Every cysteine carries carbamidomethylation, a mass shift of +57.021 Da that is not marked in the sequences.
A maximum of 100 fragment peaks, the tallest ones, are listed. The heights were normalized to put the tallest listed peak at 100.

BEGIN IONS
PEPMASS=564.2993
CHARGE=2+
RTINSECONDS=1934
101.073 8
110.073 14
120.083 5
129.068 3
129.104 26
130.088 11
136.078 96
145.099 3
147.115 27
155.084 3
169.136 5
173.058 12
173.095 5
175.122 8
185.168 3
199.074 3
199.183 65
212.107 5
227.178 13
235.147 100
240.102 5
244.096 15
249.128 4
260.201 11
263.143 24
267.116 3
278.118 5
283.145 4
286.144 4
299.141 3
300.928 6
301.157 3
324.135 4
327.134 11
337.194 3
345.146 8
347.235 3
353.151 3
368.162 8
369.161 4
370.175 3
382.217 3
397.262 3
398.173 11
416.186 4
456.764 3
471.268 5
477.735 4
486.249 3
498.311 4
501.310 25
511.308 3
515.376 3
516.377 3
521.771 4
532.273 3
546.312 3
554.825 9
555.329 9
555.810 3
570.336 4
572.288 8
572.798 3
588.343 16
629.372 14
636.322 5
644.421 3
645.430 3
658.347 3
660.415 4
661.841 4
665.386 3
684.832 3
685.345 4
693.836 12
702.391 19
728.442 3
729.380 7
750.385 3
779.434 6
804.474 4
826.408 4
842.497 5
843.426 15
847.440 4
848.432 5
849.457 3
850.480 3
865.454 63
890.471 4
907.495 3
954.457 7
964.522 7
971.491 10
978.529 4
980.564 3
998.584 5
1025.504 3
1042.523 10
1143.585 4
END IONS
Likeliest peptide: YVYNSPGTVK
Confidence: 99%
PTMs: none
Molecular formula: C52H78N12O16
Theoretical neutral mass: 1126.5659 Da
Precursor mass error: +16.1 ppm
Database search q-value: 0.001
Protein match: Phage tail protein (CNY62_02420, A0A291BVX9)
Location: 328-337
Species: Brochothrix thermosphacta
Neutral mass: 1126.584 Da
Residues the ladder does not order: P6-G7, T8-V9
Ions assigned: 147.115: y(1), 347.235: y(3), 501.310: y(5), 588.343: y(6), 702.391: y(7), 865.454: y(8), 964.522: y(9), 263.143: b(2), 129.104: y(1)-18, 130.088: y(1)-17, 570.336: y(6)-18, 847.440: y(8)-18, 848.432: y(8)-17, 235.147: a(2), 155.084: internal PG, 278.118: internal YN, 299.141: internal NSP, 136.078: imm. Y
Probably co-isolated: KGVNVPNASIK, 2+, precursor 563.84. Ions: 260.201: y(2), 498.311: b(5), 629.372: y(6), 728.442: y(7), 980.564: b(10)

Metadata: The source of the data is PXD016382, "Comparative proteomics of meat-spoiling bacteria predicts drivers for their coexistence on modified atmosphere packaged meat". Recorded for this sample: material: bacterial cells; medium: meat simulation medium; time: exponential growth phase. The digestion used trypsin. The peptide ions were fragmented by HCD; the mass spectrometer was Q Exactive HF-X.